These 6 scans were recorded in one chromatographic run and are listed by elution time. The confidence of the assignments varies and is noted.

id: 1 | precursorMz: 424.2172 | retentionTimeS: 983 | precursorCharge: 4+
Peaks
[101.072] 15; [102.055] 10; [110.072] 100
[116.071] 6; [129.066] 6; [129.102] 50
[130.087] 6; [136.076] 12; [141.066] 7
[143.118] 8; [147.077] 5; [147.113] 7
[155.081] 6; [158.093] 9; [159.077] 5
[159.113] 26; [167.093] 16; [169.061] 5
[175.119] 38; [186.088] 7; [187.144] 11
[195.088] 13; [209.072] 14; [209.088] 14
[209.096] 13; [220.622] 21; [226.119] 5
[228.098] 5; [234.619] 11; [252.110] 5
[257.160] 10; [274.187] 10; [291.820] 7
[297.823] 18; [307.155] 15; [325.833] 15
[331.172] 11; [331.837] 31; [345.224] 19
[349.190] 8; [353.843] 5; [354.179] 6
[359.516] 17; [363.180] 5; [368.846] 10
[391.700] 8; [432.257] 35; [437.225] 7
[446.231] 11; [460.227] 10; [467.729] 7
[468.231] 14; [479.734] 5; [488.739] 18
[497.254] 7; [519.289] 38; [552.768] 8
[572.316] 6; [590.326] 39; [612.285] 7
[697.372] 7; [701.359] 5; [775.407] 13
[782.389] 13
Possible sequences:
  SSRHSGIGHGQASSAVR, confident
Modified residues: none; Elemental formula: C67H112N28O24; Neutral mass: 1692.840 Da; Order taken from the database: S1-R3, S5-G6, I7-G8
Matched peaks:
* 101.072 = imm Q
* 110.072 = imm H
* 141.066 = AS-18 internal
* 147.077 = a2
* 158.093 = y1-17
* 159.077 = AS internal
* 167.093 = GH-28 internal
* 175.119 = y1
* 186.088 = GQ internal
* 195.088 = GH internal
* 234.619 = b4^2
* 252.110 = GHG internal
* 257.160 = y2-17
* 274.187 = y2
* 307.155 = b9^3
* 331.172 = b3
* 345.224 = y3
* 354.179 = b7-18^2
* 368.846 = b11^3
* 391.700 = b8^2
* 432.257 = y4
* 460.227 = b9^2
* 468.231 = b4
* 479.734 = b10-18^2
* 488.739 = b10^2
* 519.289 = y5
* 552.768 = b11^2
* 572.316 = y6-18
* 590.326 = y6
* 612.285 = b6
* 701.359 = y7-17
* 775.407 = y8
* 782.389 = b8

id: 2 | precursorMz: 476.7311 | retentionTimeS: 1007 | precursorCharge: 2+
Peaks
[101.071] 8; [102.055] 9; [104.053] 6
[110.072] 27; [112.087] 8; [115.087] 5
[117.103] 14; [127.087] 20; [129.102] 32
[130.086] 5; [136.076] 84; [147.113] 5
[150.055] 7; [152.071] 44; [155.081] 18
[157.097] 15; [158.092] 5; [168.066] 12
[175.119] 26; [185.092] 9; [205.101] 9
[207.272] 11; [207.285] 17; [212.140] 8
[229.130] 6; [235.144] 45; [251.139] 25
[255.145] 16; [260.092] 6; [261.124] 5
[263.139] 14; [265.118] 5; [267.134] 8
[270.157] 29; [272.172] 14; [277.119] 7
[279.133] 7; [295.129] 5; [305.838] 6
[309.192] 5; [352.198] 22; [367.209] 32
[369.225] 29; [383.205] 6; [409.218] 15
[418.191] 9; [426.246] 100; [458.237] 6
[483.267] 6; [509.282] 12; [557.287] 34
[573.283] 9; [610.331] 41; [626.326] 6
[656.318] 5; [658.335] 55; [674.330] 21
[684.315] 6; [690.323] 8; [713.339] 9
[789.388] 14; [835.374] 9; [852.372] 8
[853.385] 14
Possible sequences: no confident match
Neutral mass: 951.448 Da

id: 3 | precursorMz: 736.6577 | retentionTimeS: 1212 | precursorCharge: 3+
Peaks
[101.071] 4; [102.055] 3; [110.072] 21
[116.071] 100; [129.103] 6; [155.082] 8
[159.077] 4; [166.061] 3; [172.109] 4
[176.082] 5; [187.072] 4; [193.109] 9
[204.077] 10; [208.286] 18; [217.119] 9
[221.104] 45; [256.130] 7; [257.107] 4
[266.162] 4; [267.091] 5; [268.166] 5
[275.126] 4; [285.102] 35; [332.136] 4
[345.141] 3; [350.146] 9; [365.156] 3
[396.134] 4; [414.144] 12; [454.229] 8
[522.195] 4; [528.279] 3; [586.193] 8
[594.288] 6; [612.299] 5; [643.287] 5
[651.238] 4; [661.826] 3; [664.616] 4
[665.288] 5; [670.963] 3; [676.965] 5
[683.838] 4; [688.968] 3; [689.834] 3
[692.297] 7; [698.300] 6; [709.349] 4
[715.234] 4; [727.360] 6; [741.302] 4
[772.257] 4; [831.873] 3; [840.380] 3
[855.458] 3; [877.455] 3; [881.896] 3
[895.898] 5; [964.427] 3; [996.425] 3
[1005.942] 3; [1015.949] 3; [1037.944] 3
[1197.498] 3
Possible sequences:
  M[Oxidation]HEGDEGP[Oxidation]GHHHKPGLGEGTP, doubtful
Neutral mass: 2206.951 Da
Matched peaks:
* 102.055 = imm E
* 110.072 = imm H
* 116.071 = y1
* 155.082 = PG internal
* 159.077 = GT internal
* 187.072 = EG internal
* 217.119 = y2
* 221.104 = b2-64
* 256.130 = y3-18
* 257.107 = a2
* 266.162 = HK internal
* 267.091 = b2-18
* 268.166 = PGL internal
* 275.126 = HH internal
* 285.102 = b2
* 345.141 = GEGT internal
* 350.146 = b3-64
* 365.156 = GP[Oxidation]GH internal
* 396.134 = b3-18
* 414.144 = b3
* 454.229 = PGLGE internal
* 522.195 = b5-64
* 586.193 = b5
* 612.299 = y7-18
* 651.238 = b6-64
* 709.349 = y8-18
* 715.234 = b6
* 727.360 = y8
* 741.302 = b13^2
* 772.257 = b7
* 855.458 = y9
* 996.425 = b19^2
* 1037.944 = b20-18^2

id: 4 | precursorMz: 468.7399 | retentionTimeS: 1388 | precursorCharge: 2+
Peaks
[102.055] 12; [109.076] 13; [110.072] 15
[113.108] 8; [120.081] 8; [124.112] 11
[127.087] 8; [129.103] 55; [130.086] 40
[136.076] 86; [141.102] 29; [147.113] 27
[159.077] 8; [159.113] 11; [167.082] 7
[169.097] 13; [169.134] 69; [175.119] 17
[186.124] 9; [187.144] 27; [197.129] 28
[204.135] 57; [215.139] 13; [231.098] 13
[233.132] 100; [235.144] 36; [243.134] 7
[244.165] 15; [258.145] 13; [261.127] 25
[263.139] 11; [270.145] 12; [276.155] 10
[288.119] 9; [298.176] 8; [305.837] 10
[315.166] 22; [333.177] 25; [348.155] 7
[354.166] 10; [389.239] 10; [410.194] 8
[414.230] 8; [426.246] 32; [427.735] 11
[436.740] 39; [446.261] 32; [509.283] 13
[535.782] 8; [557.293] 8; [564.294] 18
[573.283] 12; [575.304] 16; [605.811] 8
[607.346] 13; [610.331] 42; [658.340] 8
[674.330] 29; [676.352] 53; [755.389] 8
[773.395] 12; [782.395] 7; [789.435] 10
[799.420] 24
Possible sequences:
  M[Oxidation]LTELE[Carbamidomethyl]K, leaning
  M[Oxidation]LTE[Carbamidomethyl]LEK, doubtful
Neutral mass: 935.465 Da
Matched peaks (first sequence):
* 102.055 = imm E
* 129.103 = y1-18
* 130.086 = y1-17
* 147.113 = y1
* 197.129 = b2-64
* 233.132 = a2
* 261.127 = b2
* 298.176 = b3-64
* 315.166 = y2-18
* 333.177 = y2
* 436.740 = precursor-64^2
* 446.261 = y3
* 557.293 = y4-18
* 575.304 = y4
* 658.340 = y5-18
* 676.352 = y5
* 789.435 = y6

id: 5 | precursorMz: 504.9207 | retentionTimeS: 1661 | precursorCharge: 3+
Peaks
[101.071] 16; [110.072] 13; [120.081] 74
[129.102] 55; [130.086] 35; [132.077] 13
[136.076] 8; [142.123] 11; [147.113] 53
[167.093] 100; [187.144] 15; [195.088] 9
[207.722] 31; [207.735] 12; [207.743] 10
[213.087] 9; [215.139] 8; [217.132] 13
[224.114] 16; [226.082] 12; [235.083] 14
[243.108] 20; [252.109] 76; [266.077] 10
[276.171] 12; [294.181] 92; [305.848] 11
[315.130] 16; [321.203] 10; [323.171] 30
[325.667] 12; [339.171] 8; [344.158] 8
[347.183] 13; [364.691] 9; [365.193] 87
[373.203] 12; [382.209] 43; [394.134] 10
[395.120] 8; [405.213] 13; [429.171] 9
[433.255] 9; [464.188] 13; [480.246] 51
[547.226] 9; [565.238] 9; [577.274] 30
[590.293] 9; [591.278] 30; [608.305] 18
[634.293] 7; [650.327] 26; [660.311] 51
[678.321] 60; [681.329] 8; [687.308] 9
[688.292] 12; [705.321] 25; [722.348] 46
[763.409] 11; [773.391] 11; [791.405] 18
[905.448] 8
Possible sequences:
  [Carbamidomethyl]-LGHPDTLNQGEFK, tentative
  LGH[Carbamidomethyl]PDTLNQGEFK, doubtful
Neutral mass: 1511.740 Da
Matched peaks (first sequence):
* 101.071 = imm Q
* 110.072 = imm H
* 120.081 = imm F
* 129.102 = y1-18
* 130.086 = y1-17
* 147.113 = y1
* 167.093 = GH-28 internal
* 187.144 = TL-28 internal
* 195.088 = GH internal
* 213.087 = PD internal
* 215.139 = TL internal
* 243.108 = NQ internal
* 276.171 = y2-18
* 294.181 = y2
* 315.130 = QGE internal
* 347.183 = b3-18
* 365.193 = b3
* 405.213 = y3-18
* 429.171 = NQGE internal
* 480.246 = y4
* 577.274 = b5
* 590.293 = y5-18
* 591.278 = y5-17
* 608.305 = y5
* 650.327 = a6
* 660.311 = b6-18
* 678.321 = b6
* 705.321 = y6-17
* 722.348 = y6
* 763.409 = a7
* 773.391 = b7-18
* 791.405 = b7
* 905.448 = b8

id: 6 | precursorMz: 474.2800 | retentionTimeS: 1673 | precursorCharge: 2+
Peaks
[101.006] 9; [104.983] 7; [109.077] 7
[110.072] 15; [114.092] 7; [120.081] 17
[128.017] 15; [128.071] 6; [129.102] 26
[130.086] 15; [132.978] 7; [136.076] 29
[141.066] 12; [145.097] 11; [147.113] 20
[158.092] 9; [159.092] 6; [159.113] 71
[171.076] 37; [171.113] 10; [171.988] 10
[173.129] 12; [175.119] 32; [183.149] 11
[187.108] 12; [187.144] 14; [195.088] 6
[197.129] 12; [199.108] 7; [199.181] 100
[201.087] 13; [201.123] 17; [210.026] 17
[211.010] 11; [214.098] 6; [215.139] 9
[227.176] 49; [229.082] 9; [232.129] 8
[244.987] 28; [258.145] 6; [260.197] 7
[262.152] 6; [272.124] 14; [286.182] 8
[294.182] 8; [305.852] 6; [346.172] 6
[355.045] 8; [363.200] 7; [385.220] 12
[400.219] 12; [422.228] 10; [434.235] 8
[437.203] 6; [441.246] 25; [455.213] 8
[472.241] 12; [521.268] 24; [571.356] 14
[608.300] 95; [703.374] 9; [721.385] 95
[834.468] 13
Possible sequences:
  ITSLC[Carbamidomethyl]LLK, doubtful
  TSLKLQEK selected as M+1, doubtful
Neutral mass: 946.545 Da
Matched peaks (first sequence):
* 129.102 = y1-18
* 130.086 = y1-17
* 147.113 = y1
* 187.144 = a2
* 197.129 = b2-18
* 215.139 = b2
* 260.197 = y2
* 834.468 = y7

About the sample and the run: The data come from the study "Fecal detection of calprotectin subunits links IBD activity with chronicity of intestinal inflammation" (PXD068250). Sample from Homo sapiens. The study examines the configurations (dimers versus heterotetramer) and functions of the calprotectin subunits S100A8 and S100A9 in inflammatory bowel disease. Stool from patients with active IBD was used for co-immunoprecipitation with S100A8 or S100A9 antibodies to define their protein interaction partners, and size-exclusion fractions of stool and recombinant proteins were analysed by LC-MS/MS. The peptides come from proteins digested with trypsin. Acquisition details: instrument Orbitrap Eclipse, fragmentation HCD.